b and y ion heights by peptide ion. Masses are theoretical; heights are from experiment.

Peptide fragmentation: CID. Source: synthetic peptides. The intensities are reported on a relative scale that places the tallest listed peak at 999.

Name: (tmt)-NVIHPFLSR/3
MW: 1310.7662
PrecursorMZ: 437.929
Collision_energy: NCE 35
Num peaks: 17
175.12 30 y1
262.15 20 y2
310.18 959 y5²⁺
344.21 30 b1
347.22 629 b4²⁺
375.24 240 y3
378.71 140 y6²⁺
395.74 20 b5²⁺
443.28 140 b2
469.28 20 b6²⁺
522.30 190 y4
525.82 20 b7²⁺
556.37 779 b3
569.33 30 b8²⁺
619.36 999 y5
693.42 470 b4
756.42 40 y6

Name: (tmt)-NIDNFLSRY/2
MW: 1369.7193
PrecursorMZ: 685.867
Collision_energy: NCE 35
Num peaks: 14
343.19 10 y5²⁺
344.21 130 b1
425.21 30 y3
457.30 80 b2
457.72 10 y7²⁺
538.30 70 y4
572.32 999 b3
595.33 519 b8²⁺
799.41 949 y6
833.44 220 b5
914.44 130 y7
946.52 220 b6
1027.52 90 y8
1033.55 70 b7

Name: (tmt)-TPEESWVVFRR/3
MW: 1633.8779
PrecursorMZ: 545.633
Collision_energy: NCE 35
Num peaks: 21
175.12 200 y1
239.65 10 y3²⁺
289.18 60 y4²⁺
331.22 200 y2
338.72 80 y5²⁺
431.76 100 y6²⁺
475.27 999 y7²⁺
478.29 150 y3
557.31 260 b3
577.36 230 y4
604.31 10 y9²⁺
652.84 559 y10²⁺
676.43 120 y5
686.36 450 b4
730.89 819 b10²⁺
773.39 400 b5
862.50 20 y6
959.47 190 b6
1058.54 60 b7
1157.60 30 b8
1304.67 20 y10

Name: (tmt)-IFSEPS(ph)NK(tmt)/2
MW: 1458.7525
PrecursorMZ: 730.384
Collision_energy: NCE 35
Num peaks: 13
343.25 150 b1
376.28 190 y1
377.69 50 y4²⁺
490.32 370 b2
559.26 30 y7²⁺
577.35 70 b3
657.32 230 y3
706.40 999 b4
754.37 200 y4
803.45 20 b5
970.44 50 y6
1084.49 30 b7
1117.51 60 y7

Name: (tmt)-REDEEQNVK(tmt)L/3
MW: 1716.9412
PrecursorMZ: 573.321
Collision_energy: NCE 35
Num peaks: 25
193.64 32 b1²⁺
258.16 63 b2²⁺
315.67 999 b3²⁺
380.20 221 b4²⁺
386.27 53 b1
444.72 431 b5²⁺
489.36 589 y2
508.75 221 b6²⁺
515.31 42 b2
565.77 210 b7²⁺
588.43 179 y3
602.32 32 y8²⁺
615.30 179 b8²⁺
630.34 74 b3
702.47 221 y4
759.38 32 b4
793.93 21 b9²⁺
830.53 126 y5
888.43 42 b5
959.57 63 y6
1016.48 21 b6
1088.61 168 y7
1130.53 32 b7
1203.64 11 y8
1229.60 11 b8

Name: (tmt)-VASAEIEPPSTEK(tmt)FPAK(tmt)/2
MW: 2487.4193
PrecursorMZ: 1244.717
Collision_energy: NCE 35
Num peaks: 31
376.28 20 y1
400.28 20 b2
487.31 40 b3
544.37 70 y3
558.34 50 b4
687.39 210 b5
691.43 40 y4
780.46 130 y10²⁺
800.47 190 b6
844.98 20 y11²⁺
899.50 20 b13²⁺
901.53 60 y12²⁺
929.51 689 b7
973.04 50 b14²⁺
1026.57 30 b8
1045.08 20 y15²⁺
1048.69 70 y5
1057.08 20 b16²⁺
1080.60 50 y16²⁺
1177.73 20 y6
1210.65 10 b10
1278.78 30 y7
1365.81 40 y8
1440.74 30 b12
1462.87 60 y9
1559.92 999 y10
1688.96 130 y11
1798.00 40 b13
1802.05 70 y12
1931.09 30 y13
1945.07 90 b14